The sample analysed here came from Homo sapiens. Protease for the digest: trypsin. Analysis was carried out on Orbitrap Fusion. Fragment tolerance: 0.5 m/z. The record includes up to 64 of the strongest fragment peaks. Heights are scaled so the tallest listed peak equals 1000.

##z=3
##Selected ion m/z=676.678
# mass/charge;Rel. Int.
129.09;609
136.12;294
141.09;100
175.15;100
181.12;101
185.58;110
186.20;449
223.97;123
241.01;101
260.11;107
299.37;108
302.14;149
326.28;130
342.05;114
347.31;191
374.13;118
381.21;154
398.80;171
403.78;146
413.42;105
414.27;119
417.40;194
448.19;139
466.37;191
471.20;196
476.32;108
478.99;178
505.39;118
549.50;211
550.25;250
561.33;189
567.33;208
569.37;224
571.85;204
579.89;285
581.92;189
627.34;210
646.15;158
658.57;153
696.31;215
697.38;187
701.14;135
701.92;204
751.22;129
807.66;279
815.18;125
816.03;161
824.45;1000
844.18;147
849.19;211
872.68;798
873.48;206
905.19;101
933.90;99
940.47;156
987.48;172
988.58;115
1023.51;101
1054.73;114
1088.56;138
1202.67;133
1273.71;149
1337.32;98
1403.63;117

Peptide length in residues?
Number of residues: 17.

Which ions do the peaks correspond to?
- 175.15: y(1) +R
- 466.37: y(3) +YK
- 567.33: y(4) +T
- 696.31: y(5) +E
- 824.45: y(6) +Q
- 987.48: y(7) +Y
- 1088.56: y(8) +T
- 1202.67: y(9) +N
- 1273.71: y(10) +A
- 701.92: y(11)(2+) +E
- 872.68: y(14)(2+) +PPF
- 940.47: b(9)
- 471.20: b(9)(2+)
- 448.19: y(3)-H2O
- 1023.51: b(10)-H2O
- 129.09: a(2)
- 136.12: imm. Y
- 988.58: y(7) isotope

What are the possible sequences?
VGKPPFEANTYQETYKR [99%]

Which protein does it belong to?
Aurora kinase A (AURKA, O14965), residues 324 to 340.

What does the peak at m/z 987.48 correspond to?
Peak at m/z 987.48, assigned y(7): the last 7 residues (YQETYKR), charge 1+.

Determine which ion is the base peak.
It is y(6) at m/z 824.45: the last 6 residues (QETYKR), charge 1+.